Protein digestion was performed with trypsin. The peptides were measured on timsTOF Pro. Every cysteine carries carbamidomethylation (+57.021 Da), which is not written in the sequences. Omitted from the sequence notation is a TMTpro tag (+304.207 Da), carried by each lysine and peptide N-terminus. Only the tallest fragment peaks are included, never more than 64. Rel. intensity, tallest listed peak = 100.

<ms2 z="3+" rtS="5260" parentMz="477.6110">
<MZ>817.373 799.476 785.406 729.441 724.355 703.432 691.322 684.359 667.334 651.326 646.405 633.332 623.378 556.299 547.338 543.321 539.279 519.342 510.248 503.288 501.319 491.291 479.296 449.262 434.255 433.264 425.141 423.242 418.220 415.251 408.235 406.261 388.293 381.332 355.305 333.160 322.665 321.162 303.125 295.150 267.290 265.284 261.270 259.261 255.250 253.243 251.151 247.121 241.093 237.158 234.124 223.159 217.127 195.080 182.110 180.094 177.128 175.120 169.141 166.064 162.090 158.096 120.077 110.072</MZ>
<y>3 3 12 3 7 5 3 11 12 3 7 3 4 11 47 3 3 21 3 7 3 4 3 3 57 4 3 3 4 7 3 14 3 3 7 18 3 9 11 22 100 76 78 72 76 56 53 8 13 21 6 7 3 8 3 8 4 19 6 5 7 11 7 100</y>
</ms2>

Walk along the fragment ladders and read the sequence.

The precursor is at m/z 477.6110, its charge is 3+, and its neutral mass is 1429.811 Da.

y series, read from the C-terminus, beginning at water plus a proton (19.018):
y1 175.120: +156.102 = R
y ion 556.299: +381.179 = an unread stretch
y ion 684.359: +128.060 = Q
y ion 785.406: +101.047 = T
Interval from the last y ion to the full peptide (MH+): 645.41 = an unread stretch

From the N-terminus, the b series, with one proton (1.007) as its origin:
b1 434.255: +433.248 = E with the terminal +304.21
b2 547.338: +113.083 = L/I
b3 646.405: +99.067 = V

Partial sequence: ELVTQ{381.179}R. Each L may be isoleucine.

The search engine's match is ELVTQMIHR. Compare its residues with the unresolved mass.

381.179 Da is MIH, whose residues add up to 381.183.
The peptide's calculated mass is 1429.804 Da.

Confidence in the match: 0.99
Ion assignments: 110.072: imm H | 175.120: y1 | 295.150: y2-NH3 | 406.261: a1 | 408.235: y3-NH3 | 434.255: b1 | 510.248: QMIH internal | 519.342: a2 | 539.279: y4-NH3 | 547.338: b2 | 556.299: y4 | 646.405: b3 | 667.334: y5-NH3 | 684.359: y5 | 729.441: b4-H2O | 785.406: y6